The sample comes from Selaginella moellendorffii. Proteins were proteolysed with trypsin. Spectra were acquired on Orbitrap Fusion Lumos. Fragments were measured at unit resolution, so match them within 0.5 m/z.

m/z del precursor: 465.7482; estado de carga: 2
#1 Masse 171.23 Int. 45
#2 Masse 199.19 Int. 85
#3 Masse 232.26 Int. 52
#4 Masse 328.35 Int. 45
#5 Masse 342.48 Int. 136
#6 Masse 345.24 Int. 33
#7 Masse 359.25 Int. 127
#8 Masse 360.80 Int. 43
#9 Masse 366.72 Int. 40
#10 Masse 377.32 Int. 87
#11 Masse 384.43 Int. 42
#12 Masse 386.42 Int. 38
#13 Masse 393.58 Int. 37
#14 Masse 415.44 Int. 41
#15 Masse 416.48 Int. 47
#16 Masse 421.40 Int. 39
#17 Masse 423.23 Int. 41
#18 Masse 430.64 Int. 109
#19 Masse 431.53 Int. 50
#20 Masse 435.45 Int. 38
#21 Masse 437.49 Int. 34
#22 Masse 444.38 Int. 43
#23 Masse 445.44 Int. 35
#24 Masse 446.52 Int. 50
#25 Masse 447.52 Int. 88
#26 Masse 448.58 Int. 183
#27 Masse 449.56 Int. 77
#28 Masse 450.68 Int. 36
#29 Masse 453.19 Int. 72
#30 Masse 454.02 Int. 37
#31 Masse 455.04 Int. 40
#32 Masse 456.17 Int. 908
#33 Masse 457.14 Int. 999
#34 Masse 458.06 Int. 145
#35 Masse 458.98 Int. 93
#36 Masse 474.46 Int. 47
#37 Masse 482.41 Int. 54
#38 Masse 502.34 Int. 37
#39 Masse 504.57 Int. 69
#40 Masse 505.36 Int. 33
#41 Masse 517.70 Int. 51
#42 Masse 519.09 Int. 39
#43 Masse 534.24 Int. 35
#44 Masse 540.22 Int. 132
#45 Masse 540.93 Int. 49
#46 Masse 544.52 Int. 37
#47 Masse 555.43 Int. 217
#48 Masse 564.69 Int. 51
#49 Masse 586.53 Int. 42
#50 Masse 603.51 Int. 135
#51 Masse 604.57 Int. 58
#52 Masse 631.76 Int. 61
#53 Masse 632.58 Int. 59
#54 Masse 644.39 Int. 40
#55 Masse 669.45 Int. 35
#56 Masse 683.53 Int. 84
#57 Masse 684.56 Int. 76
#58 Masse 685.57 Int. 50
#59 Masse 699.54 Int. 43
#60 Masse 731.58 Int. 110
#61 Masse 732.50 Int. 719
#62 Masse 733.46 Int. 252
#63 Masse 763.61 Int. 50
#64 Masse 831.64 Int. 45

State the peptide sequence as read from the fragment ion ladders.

At charge 2+, a precursor m/z of 465.7482 gives a neutral mass of 929.482 Da.

y ions in order from the C-terminus, measured from water plus a proton (19.018):
y2 232.26: +213.24 = a gap that fits G + R, or N + V (order open)
y3 345.24: +112.98 = L/I
y4 474.46: +129.22 = E
y5 603.51: +129.05 = E
y6 732.50: +128.99 = E
y7 831.64: +99.14 = V
Remaining mass between the last y ion and MH+: 98.85 = V

From the N-terminus, the b series, with one proton (1.007) as its origin:
b2 199.19: +198.18 = a gap that fits P + T, or V + V (order open)
b? 699.54: +500.35 = a stretch that the mass alone does not identify
(MH+ - H2O) less the final b ion: 212.94 = a gap that fits G + R, or N + V (order open)

Putting the steps together: VVEEEL<213.24>. This is not a full sequence. L stands for leucine or isoleucine, which have the same mass.

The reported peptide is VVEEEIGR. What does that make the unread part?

The gap of 213.24 is GR, calculated 213.123.
The peptide's calculated mass is 929.482 Da.

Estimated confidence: 99%
Identified fragments: {"precursor-H2O++": 457.14, "y6": 732.50, "y6 isotope": 733.46, "y5": 603.51, "b2": 199.19, "y5 isotope": 604.57, "y2": 232.26, "y4": 474.46, "a2": 171.23, "y7": 831.64, "b6": 699.54, "y3": 345.24}